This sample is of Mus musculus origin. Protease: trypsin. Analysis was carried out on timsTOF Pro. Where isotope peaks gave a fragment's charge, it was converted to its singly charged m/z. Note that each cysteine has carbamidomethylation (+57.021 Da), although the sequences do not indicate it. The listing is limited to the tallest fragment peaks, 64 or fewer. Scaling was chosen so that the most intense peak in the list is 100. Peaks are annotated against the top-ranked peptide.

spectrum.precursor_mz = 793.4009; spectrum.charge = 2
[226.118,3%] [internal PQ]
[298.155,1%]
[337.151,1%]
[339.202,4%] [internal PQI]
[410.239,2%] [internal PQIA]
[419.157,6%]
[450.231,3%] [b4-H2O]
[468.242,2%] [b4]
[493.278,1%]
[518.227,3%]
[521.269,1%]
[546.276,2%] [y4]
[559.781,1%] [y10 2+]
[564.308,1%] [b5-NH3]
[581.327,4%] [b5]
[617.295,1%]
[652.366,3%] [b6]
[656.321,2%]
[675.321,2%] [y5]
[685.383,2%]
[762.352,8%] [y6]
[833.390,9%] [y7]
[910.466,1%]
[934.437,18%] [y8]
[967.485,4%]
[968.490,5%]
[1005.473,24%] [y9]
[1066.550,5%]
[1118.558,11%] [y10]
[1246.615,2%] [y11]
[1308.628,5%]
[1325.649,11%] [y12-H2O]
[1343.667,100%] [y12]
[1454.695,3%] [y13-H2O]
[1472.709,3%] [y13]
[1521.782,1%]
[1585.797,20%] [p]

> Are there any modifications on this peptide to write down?
The answer is no.

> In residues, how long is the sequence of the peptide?
Its length is 14 residues.

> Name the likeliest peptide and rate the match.
1) LEPQIATASEYAHR: 99%

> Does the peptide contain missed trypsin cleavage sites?
None were missed.

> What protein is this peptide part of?
Perilipin-3 (Plin3, Q9DBG5), residues 85 to 98.

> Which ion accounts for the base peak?
Peak at m/z 1343.667, assigned y12: the last 12 residues (PQIATASEYAHR), charge 1+.

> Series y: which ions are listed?
y4, y5, y6, y7, y8, y9, y10, y11, y12 and y13.